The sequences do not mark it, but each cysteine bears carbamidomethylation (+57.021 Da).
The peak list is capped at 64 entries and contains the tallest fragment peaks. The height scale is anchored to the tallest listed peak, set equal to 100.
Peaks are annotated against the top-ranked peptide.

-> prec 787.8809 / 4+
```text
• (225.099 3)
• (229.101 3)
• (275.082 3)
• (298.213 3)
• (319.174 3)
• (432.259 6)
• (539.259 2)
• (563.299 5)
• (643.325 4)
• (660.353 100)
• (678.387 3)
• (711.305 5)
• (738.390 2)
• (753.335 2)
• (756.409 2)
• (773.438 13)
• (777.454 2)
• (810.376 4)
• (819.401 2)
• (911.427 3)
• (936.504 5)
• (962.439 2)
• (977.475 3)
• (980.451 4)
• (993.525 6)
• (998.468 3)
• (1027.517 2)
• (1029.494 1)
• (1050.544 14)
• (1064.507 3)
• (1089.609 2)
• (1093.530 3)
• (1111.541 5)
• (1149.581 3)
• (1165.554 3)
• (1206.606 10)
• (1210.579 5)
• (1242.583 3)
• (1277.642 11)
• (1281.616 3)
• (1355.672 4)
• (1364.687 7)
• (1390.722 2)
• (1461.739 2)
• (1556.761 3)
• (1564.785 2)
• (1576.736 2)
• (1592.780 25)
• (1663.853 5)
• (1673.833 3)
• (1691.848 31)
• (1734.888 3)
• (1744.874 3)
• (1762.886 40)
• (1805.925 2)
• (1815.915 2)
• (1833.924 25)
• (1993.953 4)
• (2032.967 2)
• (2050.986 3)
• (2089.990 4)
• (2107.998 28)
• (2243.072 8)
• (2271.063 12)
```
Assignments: nothing assigned
Assignment: unassigned

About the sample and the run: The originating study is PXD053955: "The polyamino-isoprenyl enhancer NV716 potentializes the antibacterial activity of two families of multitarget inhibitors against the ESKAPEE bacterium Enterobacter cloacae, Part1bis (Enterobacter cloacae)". In terms of species, the sample is from Enterobacter cloacae. Peptides were produced with trypsin as the protease. Spectrometer: Q Exactive Plus. Charge deconvolution was applied to those fragments whose charge was readable.